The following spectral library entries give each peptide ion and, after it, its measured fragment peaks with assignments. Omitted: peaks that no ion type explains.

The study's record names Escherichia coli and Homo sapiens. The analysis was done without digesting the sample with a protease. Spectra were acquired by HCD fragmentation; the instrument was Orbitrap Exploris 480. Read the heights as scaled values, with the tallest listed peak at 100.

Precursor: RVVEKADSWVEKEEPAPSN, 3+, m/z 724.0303
133.061, 14 "y1"
157.097, 9 "internal PS-28"
159.093, 5 "imm. W"
169.098, 7 "internal PA"
185.092, 31 "internal PS"
220.093, 21 "y2"
299.134, 9 "y3-18"
300.118, 8 "y3-17"
317.146, 100 "y3"
333.213, 31 "b6-18^2"
355.248, 6 "b3"
388.186, 4 "y4"
399.727, 10 "b7^2"
484.289, 11 "b4"
485.228, 11 "y5"
527.284, 6 "b9-18^2"
536.284, 6 "b9^2"
585.824, 5 "b10^2"
612.389, 7 "b5"
641.343, 4 "b11-18^2"
650.345, 5 "b11^2"
683.429, 5 "b6"
714.388, 7 "b12^2"
714.893, 9 "b12^2 M+1"
718.025, 7 "prec-18^3"
769.899, 10 "b13-18^2"
778.912, 14 "b13^2"
779.409, 15 "b13^2 M+1"
798.441, 24 "b7"
834.437, 7 "b14-18^2"
834.927, 5 "b14-17^2"
843.428, 37 "b14^2"
885.485, 5 "b8"
891.955, 11 "b15^2"
918.473, 9 "b16-18^2"
918.958, 12 "b16-17^2"
927.474, 72 "b16^2"
1000.467, 11 "y9"
1019.528, 5 "b18^2"
1071.567, 7 "b9"
1099.530, 11 "y10"
1142.628, 5 "a10"
1170.626, 14 "b10"
1299.667, 16 "b11"
Confidence: firm

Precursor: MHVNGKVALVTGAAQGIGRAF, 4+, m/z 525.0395
110.071, 18 "imm. H"
120.081, 27 "imm. F"
129.066, 4 "internal GA"
131.082, 15 "internal TG-28"
141.066, 6 "internal TG-18"
143.118, 15 "internal VA-28"
157.134, 4 "internal AL-28"
159.076, 19 "internal TG"
166.087, 4 "y1"
171.113, 8 "internal VA"
185.129, 8 "internal AL"
200.103, 8 "internal AQ"
201.123, 5 "internal VT"
237.125, 4 "y2"
269.106, 23 "b2"
284.197, 4 "internal VAL"
368.176, 10 "b3"
384.234, 4 "internal GIGR"
450.246, 65 "y4"
475.766, 14 "b9^2"
482.218, 4 "b4"
563.330, 19 "y5"
566.820, 4 "b11-18^2"
567.318, 4 "b11-17^2"
595.337, 6 "b12-18^2"
595.828, 5 "b12-17^2"
604.334, 20 "b12^2"
620.352, 100 "y6"
622.346, 5 "y13-17^2"
639.854, 16 "b13^2"
731.383, 29 "y7-17"
748.410, 24 "y7"
766.409, 4 "b7"
819.457, 6 "y8"
837.444, 6 "b8"
950.517, 5 "b9"
1049.588, 5 "b10"
Confidence: firm

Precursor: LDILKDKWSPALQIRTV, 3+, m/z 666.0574
159.092, 72 "imm. W"
201.124, 38 "a2"
229.119, 46 "b2"
256.130, 6 "internal SPA"
342.203, 35 "b3"
375.237, 11 "y3"
449.280, 49 "y8^2"
488.320, 29 "y4"
492.798, 13 "y9^2"
550.313, 10 "b9^2"
558.308, 8 "internal KDKW"
599.347, 9 "y5-17"
616.380, 63 "y5"
628.366, 7 "y16^3"
698.413, 12 "b6"
707.400, 10 "y12^2"
729.464, 65 "y6"
762.437, 7 "y13-18^2"
771.446, 30 "y13^2"
800.502, 46 "y7"
819.468, 8 "y14-17^2"
827.986, 24 "y14^2"
884.531, 12 "y15^2"
897.554, 100 "y8"
942.036, 11 "y16^2"
1012.579, 6 "b8"
1099.614, 15 "b9"
1170.665, 14 "y10"
Confidence: firm

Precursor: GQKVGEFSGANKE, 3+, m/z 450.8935
117.066, 4 "internal SG-28"
120.081, 100 "imm. F"
129.066, 13 "internal GA"
129.102, 86 "internal VG-28"
130.050, 6 "y1-18"
145.061, 6 "internal SG"
148.061, 8 "y1"
157.098, 4 "internal VG"
159.077, 6 "internal GE-28"
169.061, 15 "b2-17"
186.087, 20 "b2"
187.072, 8 "internal GE"
216.099, 6 "internal SGA"
243.146, 15 "internal NK"
276.156, 20 "y2"
286.141, 5 "internal VGE"
297.156, 15 "b3-17"
303.149, 5 "y6^2"
314.183, 5 "b3"
330.142, 4 "internal SGAN"
371.205, 5 "internal GANK"
373.173, 5 "y3-17"
390.198, 21 "y3"
395.239, 5 "b4-18"
396.228, 5 "b4-17"
413.252, 7 "b4"
414.237, 11 "internal KVGE"
433.207, 4 "internal VGEF"
441.211, 6 "y8^2"
444.216, 5 "y4-17"
461.236, 17 "y4"
470.279, 4 "b5"
500.248, 6 "y5-18"
501.234, 11 "y5-17"
518.257, 60 "y5"
582.288, 17 "b6-17"
583.299, 9 "y11^2"
587.278, 7 "y6-18"
588.263, 10 "y6-17"
599.313, 27 "b6"
605.290, 49 "y6"
647.332, 4 "y12^2"
729.364, 6 "b7-17"
746.384, 9 "b7"
752.360, 9 "y7"
938.427, 6 "y9"
Confidence: firm

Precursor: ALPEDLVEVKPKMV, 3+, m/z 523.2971
118.086, 13 "y1"
157.134, 100 "a2"
185.129, 24 "b2"
249.127, 11 "y2"
328.188, 6 "internal DLV"
342.130, 40 "internal PED"
351.222, 6 "y6^2"
357.197, 6 "internal PKM"
455.214, 31 "internal LPED"
461.924, 37 "y12^3"
474.275, 35 "y4"
485.293, 6 "internal KPKM"
554.281, 15 "internal PEDLV"
579.336, 7 "y10^2"
602.371, 20 "y5"
692.383, 22 "y12^2"
701.444, 14 "y6"
812.471, 10 "y7-18"
830.483, 26 "y7"
929.550, 19 "y8"
1157.656, 11 "y10"
Confidence: firm